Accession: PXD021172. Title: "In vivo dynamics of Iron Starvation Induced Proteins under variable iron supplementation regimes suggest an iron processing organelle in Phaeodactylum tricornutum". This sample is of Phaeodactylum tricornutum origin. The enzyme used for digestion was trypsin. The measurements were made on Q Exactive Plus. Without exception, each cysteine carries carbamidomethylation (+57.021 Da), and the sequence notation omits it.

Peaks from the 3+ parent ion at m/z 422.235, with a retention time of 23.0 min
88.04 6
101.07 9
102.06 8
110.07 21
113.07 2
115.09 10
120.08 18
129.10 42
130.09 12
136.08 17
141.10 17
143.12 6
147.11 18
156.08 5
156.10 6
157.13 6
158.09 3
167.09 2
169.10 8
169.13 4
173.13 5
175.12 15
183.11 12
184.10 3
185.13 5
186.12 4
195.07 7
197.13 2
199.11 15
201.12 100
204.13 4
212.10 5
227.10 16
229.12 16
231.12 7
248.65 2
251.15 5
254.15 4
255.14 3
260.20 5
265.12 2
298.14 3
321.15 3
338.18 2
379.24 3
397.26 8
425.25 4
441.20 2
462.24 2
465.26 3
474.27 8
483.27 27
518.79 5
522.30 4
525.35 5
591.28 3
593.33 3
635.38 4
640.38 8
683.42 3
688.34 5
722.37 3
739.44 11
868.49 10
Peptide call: DLAPEVDKHLK
Match probability: 99%
Monoisotopic mass: 1263.6823 Da; Matched intensity: 67%; Bond coverage: 9 of 10; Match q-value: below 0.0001; Protein: GAE domain-containing protein (PHATR_13511, B5Y3G8); Protein's organism: Phaeodactylum tricornutum
What each peak is:
* 88.04 = a_1
* 102.06 = immonium E
* 110.07 = immonium H
* 129.10 = y_1-18
* 130.09 = y_1-17
* 141.10 = internal-AP-28
* 147.11 = y_1
* 157.13 = internal-LA-28
* 169.10 = internal-AP
* 185.13 = internal-LA
* 199.11 = internal-PE-28
* 201.12 = a_2
* 227.10 = internal-PE
* 229.12 = b_2
* 251.15 = internal-HL
* 260.20 = y_2
* 298.14 = internal-APE
* 379.24 = y_3-18
* 397.26 = y_3
* 441.20 = internal-PEVD
* 474.27 = y_8-18^2
* 483.27 = y_8^2
* 518.79 = y_9^2
* 525.35 = y_4
* 640.38 = y_5
* 739.44 = y_6
* 868.49 = y_7